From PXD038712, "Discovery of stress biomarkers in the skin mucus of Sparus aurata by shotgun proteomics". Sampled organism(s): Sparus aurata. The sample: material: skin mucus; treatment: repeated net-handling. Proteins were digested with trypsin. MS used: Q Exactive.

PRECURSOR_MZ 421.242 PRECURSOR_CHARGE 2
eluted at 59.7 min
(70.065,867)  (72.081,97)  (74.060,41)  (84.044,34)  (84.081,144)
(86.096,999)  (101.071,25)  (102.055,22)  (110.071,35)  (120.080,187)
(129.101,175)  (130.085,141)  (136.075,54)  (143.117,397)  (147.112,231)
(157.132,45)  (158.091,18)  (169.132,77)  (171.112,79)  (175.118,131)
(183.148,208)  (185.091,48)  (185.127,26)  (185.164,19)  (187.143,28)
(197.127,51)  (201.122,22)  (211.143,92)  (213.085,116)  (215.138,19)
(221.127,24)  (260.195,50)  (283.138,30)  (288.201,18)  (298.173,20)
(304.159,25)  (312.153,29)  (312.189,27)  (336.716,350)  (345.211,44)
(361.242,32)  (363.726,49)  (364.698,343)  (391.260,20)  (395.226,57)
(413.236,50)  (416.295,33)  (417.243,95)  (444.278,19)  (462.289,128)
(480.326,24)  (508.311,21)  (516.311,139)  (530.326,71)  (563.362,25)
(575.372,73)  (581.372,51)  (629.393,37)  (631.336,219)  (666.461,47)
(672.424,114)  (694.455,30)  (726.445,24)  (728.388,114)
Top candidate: LPDVLER (prob. 0.98)
Matched intensity: 53% | Backbone bonds with an ion: 6 of 6 | Precursor neutral mass: 840.469 Da
Interpreted peaks: 175.118 y(1) +R, 304.159 y(2) +E, 417.243 y(3) +L, 516.311 y(4) +V, 631.336 y(5) +D, 728.388 y(6) +P, 364.698 y(6)^2+, 211.143 b(2) +LP, 158.091 y(1)-NH3, 183.148 a(2), 298.173 a(3), 185.091 int. PD-CO, 213.085 int. PD, 312.153 int. PDV, 70.065 imm P, 72.081 imm V, 84.044 imm E-H2O, 86.096 imm L/I, 102.055 imm E
Probably co-isolated: GLPITTIK (2+, m/z 421.77): 147.112 y(1), 171.112 b(2), 260.195 y(2), 361.242 y(3), 462.289 y(4), 575.372 y(5), 672.424 y(6)